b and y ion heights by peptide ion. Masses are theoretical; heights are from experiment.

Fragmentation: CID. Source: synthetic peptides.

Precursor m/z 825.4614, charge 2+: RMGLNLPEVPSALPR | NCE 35
#1 mz:272.172 ab:5 y2
#2 mz:288.149 ab:24 b2
#3 mz:345.170 ab:1 b3
#4 mz:370.227 ab:1 y7++
#5 mz:385.256 ab:12 y3
#6 mz:434.748 ab:7 y8++
#7 mz:456.242 ab:13 b8++
#8 mz:456.293 ab:13 y4
#9 mz:458.254 ab:12 b4
#10 mz:483.274 ab:10 y9++
#11 mz:505.776 ab:21 b9++
#12 mz:543.325 ab:6 y5
#13 mz:554.303 ab:21 b10++
#14 mz:572.297 ab:34 b5
#15 mz:633.337 ab:10 b12++
#16 mz:640.378 ab:23 y6
#17 mz:653.380 ab:16 y12++
#18 mz:685.381 ab:38 b6
#19 mz:738.406 ab:25 b14++
#20 mz:739.446 ab:100 y7
#21 mz:747.411 ab:6 y14++
#22 mz:782.434 ab:25 b7
#23 mz:868.489 ab:12 y8
#24 mz:911.477 ab:98 b8
#25 mz:965.541 ab:54 y9
#26 mz:1010.545 ab:27 b9
#27 mz:1078.625 ab:42 y10
#28 mz:1107.598 ab:3 b10
#29 mz:1192.668 ab:7 y11
#30 mz:1194.630 ab:10 b11
#31 mz:1265.667 ab:22 b12
#32 mz:1305.753 ab:3 y12
#33 mz:1362.774 ab:41 y13
#34 mz:1378.751 ab:62 b13
#35 mz:1475.804 ab:41 b14
#36 mz:1493.814 ab:26 y14

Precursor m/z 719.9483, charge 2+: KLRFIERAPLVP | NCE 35
#1 mz:215.139 ab:1 y2
#2 mz:242.186 ab:1 b2
#3 mz:328.223 ab:1 y3
#4 mz:391.232 ab:1 y7++
#5 mz:394.245 ab:1 b6++
#6 mz:398.287 ab:6 b3
#7 mz:425.276 ab:2 y4
#8 mz:472.295 ab:10 b7++
#9 mz:496.313 ab:2 y5
#10 mz:507.814 ab:10 b8++
#11 mz:521.308 ab:2 y9++
#12 mz:545.356 ab:3 b4
#13 mz:556.340 ab:5 b9++
#14 mz:599.359 ab:32 y10++
#15 mz:612.882 ab:45 b10++
#16 mz:652.414 ab:20 y6
#17 mz:655.901 ab:12 y11++
#18 mz:658.440 ab:8 b5
#19 mz:662.417 ab:100 b11++
#20 mz:781.457 ab:3 y7
#21 mz:787.482 ab:18 b6
#22 mz:894.541 ab:5 y8
#23 mz:943.584 ab:4 b7
#24 mz:1014.621 ab:3 b8
#25 mz:1041.609 ab:20 y9
#26 mz:1111.673 ab:1 b9
#27 mz:1197.710 ab:3 y10
#28 mz:1224.758 ab:1 b10
#29 mz:1310.794 ab:1 y11
#30 mz:1323.826 ab:1 b11

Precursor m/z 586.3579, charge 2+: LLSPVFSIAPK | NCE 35
#1 mz:227.175 ab:24 b2
#2 mz:244.166 ab:5 y2
#3 mz:258.163 ab:1 y5++
#4 mz:314.207 ab:23 b3
#5 mz:315.203 ab:7 y3
#6 mz:381.231 ab:1 y7++
#7 mz:411.260 ab:1 b4
#8 mz:428.287 ab:2 y4
#9 mz:429.758 ab:18 y8++
#10 mz:473.274 ab:88 y9++
#11 mz:510.329 ab:2 b5
#12 mz:515.319 ab:5 y5
#13 mz:657.397 ab:3 b6
#14 mz:662.387 ab:9 y6
#15 mz:744.429 ab:1 b7
#16 mz:761.456 ab:4 y7
#17 mz:857.513 ab:5 b8
#18 mz:858.508 ab:66 y8
#19 mz:928.550 ab:6 b9
#20 mz:945.540 ab:100 y9
#21 mz:1025.603 ab:1 b10
#22 mz:1058.625 ab:2 y10

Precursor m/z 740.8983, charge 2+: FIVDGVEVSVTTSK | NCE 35
#1 mz:234.145 ab:3 y2
#2 mz:261.160 ab:19 b2
#3 mz:335.193 ab:9 y3
#4 mz:360.228 ab:8 b3
#5 mz:361.208 ab:1 y7++
#6 mz:425.729 ab:1 y8++
#7 mz:436.240 ab:22 y4
#8 mz:475.255 ab:14 b4
#9 mz:475.264 ab:14 y9++
#10 mz:503.774 ab:1 y10++
#11 mz:532.277 ab:12 b5
#12 mz:535.309 ab:15 y5
#13 mz:561.288 ab:1 y11++
#14 mz:610.822 ab:28 y12++
#15 mz:622.341 ab:56 y6
#16 mz:631.345 ab:29 b6
#17 mz:667.364 ab:2 y13++
#18 mz:721.409 ab:35 y7
#19 mz:760.388 ab:17 b7
#20 mz:850.452 ab:100 y8
#21 mz:859.456 ab:29 b8
#22 mz:946.488 ab:10 b9
#23 mz:949.520 ab:18 y9
#24 mz:1006.542 ab:45 y10
#25 mz:1045.556 ab:6 b10
#26 mz:1121.568 ab:65 y11
#27 mz:1146.604 ab:8 b11
#28 mz:1220.637 ab:81 y12
#29 mz:1247.652 ab:1 b12
#30 mz:1333.721 ab:1 y13
#31 mz:1334.684 ab:1 b13